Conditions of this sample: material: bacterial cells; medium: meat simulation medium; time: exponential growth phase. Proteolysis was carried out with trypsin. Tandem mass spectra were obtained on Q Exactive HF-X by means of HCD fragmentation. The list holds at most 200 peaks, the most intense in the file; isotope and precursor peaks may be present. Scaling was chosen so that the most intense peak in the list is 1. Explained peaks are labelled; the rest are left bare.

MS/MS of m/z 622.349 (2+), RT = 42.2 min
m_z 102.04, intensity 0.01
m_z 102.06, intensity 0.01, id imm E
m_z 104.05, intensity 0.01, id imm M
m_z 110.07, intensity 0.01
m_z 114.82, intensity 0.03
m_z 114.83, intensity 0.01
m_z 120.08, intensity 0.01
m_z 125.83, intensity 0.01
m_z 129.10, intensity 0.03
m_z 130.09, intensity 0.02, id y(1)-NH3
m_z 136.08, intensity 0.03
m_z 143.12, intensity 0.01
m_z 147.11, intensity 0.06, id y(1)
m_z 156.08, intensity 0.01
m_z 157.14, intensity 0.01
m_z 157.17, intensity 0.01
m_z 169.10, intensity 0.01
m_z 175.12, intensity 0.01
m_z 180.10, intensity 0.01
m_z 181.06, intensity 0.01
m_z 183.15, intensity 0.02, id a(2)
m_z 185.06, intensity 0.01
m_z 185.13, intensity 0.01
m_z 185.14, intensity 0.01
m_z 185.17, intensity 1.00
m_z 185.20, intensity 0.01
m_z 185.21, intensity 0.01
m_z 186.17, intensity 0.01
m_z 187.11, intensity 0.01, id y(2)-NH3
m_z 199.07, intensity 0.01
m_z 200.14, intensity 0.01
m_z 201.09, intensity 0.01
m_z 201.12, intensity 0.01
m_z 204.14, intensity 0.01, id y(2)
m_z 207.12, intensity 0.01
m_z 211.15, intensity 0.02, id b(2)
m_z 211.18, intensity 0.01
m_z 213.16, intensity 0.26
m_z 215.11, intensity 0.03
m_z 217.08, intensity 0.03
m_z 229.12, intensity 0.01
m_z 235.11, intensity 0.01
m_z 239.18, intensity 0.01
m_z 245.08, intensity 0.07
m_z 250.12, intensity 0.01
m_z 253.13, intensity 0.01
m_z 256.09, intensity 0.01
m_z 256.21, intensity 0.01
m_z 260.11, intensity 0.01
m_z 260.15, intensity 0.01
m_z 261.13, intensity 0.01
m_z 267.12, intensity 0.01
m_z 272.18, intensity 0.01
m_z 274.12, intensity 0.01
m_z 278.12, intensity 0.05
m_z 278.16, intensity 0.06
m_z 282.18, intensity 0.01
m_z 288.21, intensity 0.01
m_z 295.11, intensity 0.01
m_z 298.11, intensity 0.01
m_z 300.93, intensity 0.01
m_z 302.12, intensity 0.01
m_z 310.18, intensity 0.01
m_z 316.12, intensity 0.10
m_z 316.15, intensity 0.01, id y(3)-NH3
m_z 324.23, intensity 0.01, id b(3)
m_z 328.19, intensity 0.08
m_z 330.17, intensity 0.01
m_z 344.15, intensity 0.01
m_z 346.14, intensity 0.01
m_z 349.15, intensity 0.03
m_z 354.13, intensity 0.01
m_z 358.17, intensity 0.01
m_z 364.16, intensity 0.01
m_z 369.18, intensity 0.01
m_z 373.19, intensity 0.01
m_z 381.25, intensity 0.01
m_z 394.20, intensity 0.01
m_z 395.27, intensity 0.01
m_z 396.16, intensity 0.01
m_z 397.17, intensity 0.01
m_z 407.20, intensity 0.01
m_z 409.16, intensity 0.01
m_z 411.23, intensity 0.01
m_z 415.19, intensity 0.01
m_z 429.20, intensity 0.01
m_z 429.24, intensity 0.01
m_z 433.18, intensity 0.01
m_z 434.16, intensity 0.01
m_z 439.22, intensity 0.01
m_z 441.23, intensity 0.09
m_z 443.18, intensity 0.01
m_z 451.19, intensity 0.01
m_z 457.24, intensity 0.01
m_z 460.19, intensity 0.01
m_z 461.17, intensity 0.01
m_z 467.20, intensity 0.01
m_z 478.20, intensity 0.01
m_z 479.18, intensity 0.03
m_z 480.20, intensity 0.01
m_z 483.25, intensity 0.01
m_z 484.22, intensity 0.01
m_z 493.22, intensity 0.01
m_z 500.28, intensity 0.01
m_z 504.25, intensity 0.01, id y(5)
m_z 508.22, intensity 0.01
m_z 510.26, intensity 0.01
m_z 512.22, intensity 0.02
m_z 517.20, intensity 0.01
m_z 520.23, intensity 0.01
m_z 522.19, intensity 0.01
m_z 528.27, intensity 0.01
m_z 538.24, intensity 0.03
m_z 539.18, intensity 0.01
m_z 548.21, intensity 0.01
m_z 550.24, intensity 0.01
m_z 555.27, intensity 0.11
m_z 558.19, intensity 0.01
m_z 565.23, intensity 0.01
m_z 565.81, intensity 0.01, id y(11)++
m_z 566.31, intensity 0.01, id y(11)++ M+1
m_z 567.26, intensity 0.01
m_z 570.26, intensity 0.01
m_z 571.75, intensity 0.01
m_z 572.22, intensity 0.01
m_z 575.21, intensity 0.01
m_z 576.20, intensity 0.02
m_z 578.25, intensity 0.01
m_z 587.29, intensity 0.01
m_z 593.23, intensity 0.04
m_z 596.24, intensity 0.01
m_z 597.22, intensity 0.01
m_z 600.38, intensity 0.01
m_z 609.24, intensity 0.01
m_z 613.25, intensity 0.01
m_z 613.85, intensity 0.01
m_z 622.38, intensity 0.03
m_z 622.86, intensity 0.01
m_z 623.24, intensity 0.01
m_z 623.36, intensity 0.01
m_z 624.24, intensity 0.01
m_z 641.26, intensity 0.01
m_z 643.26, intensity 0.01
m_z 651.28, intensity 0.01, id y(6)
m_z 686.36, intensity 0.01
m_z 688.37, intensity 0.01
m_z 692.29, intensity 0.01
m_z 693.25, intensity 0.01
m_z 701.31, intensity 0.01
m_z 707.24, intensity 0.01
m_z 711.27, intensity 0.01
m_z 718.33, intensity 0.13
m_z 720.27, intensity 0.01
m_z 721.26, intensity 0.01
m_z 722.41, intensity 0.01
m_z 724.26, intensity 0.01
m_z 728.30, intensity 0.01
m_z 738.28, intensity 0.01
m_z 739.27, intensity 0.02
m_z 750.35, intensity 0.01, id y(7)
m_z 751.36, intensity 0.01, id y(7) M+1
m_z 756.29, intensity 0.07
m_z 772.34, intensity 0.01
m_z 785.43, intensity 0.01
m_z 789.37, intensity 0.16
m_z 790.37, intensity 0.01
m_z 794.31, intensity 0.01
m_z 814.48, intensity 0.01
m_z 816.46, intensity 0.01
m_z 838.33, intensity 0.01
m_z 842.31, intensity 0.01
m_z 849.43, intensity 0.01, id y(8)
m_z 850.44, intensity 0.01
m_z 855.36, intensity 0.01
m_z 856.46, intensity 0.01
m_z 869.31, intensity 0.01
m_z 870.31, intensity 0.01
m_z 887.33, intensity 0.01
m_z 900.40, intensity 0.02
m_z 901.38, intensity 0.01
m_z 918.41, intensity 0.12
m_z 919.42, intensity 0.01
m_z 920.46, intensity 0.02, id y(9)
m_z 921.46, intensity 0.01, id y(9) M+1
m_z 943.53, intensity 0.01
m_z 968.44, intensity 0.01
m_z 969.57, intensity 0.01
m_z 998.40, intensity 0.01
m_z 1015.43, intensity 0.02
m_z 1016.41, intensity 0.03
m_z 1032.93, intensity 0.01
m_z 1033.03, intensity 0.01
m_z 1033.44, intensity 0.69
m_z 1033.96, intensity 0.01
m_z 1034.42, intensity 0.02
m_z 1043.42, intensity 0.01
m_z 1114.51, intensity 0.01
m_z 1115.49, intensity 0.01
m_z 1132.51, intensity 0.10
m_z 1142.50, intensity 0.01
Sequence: LPIAVVM[Oxidation]GNEGK
P(correct): 90%
Modifications: oxidation on M7 | Molecular formula: C54H94N14O17S | Calculated mass: 1242.6642 Da | From protein: 23S rRNA (Guanosine(2251)-2'-O)-methyltransferase RlmB (rlmB, A0AAW9K8E5) | Location: 196-207 | Taxon: Carnobacterium maltaromaticum